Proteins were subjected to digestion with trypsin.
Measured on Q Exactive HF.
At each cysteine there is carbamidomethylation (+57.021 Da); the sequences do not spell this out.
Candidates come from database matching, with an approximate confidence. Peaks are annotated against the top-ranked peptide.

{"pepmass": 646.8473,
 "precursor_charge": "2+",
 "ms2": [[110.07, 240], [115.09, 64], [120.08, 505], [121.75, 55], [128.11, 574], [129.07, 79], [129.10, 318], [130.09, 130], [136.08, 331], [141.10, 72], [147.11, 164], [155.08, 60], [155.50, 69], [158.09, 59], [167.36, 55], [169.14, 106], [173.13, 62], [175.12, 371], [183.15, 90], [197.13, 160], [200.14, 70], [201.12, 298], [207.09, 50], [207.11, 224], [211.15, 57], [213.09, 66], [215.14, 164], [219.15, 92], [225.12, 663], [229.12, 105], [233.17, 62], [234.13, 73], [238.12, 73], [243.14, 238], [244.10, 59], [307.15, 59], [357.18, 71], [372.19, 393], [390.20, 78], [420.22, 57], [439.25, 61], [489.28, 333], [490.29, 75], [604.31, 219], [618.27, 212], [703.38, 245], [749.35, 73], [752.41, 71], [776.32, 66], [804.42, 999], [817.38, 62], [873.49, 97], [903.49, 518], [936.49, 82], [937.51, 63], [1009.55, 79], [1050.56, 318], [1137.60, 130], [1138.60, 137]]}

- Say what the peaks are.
  804.42 b7
225.12 b2-H2O
128.11 a1
903.49 y8
120.08 immonium F
372.19 b3-H2O
175.12 y1
489.28 b4
1050.56 y9
201.12 int(VT)
703.38 y6
243.14 b2
604.31 y5
215.14 a2
1138.60 y10 isotope
1137.60 y10
390.20 b3
173.13 int(VT-CO)
158.09 y1-NH3

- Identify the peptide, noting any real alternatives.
  [+42.0106]-LSFVTVDSNLR (prob. 85%) or anything else (prob. 15%)